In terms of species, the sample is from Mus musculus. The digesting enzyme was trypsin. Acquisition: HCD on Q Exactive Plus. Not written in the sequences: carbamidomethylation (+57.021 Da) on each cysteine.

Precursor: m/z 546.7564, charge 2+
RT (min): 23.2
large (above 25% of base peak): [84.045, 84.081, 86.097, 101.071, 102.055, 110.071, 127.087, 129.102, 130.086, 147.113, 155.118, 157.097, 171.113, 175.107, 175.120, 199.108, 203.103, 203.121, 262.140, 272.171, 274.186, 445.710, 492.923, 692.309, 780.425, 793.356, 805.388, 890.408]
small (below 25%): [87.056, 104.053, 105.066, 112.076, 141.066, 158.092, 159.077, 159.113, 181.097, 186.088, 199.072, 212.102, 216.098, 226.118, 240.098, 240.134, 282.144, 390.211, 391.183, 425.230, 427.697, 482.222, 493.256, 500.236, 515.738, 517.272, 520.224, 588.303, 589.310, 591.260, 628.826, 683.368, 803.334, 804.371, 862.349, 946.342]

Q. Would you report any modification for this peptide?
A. No, none.

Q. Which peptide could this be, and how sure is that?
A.
1. TTPTTAEEDK [99%]

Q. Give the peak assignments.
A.
ion	m/z
imm(E-H2O)	84.045
imm(K-NH3)	84.081
imm(E)	102.055
y1-H2O	129.102
y1-NH3	130.086
y1	147.113
a2	175.107
b2	203.103
y2	262.140
b3-H2O	282.144
y3	391.183
y8²⁺	445.710
internal PTTAE	500.236
y4	520.224
y5	591.260
y6	692.309
y7	793.356
y8	890.408

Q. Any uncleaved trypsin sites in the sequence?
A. Missed cleavages: none.

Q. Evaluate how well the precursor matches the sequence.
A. m/z calculated: 546.7564. Resulting error: 0.0 ppm.

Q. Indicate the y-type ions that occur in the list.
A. y1, y2, y3, y4, y5, y6, y7 and y8.

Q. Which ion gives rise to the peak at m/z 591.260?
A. The peak at m/z 591.260 comes from y5, that is, the last 5 residues (AEEDK), charge 1+.